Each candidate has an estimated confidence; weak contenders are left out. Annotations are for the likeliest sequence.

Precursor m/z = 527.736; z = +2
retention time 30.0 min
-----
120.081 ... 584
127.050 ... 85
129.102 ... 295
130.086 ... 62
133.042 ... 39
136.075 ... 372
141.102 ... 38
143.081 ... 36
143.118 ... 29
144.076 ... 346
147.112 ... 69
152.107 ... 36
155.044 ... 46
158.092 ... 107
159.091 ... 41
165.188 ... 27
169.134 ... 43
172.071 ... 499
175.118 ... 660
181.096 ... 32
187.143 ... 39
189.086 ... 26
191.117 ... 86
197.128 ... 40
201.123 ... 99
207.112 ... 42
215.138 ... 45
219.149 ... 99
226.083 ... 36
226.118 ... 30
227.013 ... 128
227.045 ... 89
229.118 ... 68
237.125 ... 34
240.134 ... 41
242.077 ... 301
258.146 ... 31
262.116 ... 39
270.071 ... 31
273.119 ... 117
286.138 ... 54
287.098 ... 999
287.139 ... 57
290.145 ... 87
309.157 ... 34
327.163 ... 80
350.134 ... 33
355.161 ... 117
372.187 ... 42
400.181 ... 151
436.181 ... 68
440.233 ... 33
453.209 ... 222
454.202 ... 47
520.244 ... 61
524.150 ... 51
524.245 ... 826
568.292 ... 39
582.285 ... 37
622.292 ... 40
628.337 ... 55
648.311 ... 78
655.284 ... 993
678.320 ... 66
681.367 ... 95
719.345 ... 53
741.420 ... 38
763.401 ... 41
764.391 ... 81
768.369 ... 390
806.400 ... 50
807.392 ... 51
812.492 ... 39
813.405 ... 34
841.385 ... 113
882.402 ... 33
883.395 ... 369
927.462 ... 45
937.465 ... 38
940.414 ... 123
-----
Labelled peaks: 175.118 is y1 +R, 290.145 is y2 +D, 453.209 is y3 +Y, 524.245 is y4 +A, 655.284 is y5 +M, 768.369 is y6 +L, 883.395 is y7 +D, 940.414 is y8 +G, 172.071 is b2 +[+57.0215]-GG, 287.098 is b3 +D, 400.181 is b4 +L, 158.092 is y1-NH3, 273.119 is y2-NH3, 436.181 is y3-NH3, 144.076 is a2, 372.187 is a4, 201.123 is internal DL-CO, 229.118 is internal DL, 286.138 is internal GDL, 350.134 is internal AYD, 136.075 is immonium Y
Putative peptide: [+57.0215]-GGDLMAYDR, very likely, 85% / other, long shot, 15%
Modified residues: carbamidomethylation on the N-terminus
Theoretical neutral mass: 1053.4549 Da
Share of listed intensity explained: 62%
Bonds covered: 8 of 8
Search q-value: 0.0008
Observed mass: 1053.457 Da
Residues whose order the peaks leave open: none

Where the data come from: Species sampled: Homo sapiens. Recorded for this sample: strain: HepG2-NTCP-K7; material: cell extract; time: 5 min; extract: streptavidin bead pull-down, urea elution. Protein digestion was performed with trypsin. Spectra from Orbitrap Exploris 480, fragmentation method HCD.